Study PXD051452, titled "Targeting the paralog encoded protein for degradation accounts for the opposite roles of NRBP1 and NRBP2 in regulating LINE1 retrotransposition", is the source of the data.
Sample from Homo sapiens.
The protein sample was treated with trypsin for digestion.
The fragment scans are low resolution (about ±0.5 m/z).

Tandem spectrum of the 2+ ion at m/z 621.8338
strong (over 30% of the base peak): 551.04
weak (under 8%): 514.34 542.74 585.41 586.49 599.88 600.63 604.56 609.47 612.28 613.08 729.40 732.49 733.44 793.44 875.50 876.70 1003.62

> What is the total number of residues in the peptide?
Residues: 12.

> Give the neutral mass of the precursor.
Neutral mass = 2 × (m/z − 1.00728) = 1241.653 Da.

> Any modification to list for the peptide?
Yes, it bears methylation on E6.

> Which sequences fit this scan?
AAPGAE[Methyl]FAPNKR (0.90)

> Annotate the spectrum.
514.34 y4; 585.41 y5; 732.49 y6; 875.50 y7; 551.04 y10^2; 729.40 b8; 613.08 precursor-H2O^2; 733.44 y6 iso1; 876.70 y7 iso1

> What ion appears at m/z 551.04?
The peak at m/z 551.04 is assigned to y10^2, which represents the last 10 residues (PGAEFAPNKR), charge 2+.

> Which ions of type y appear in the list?
y4, y5, y6, y7 and y10.

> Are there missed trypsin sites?
missed=1; after K11.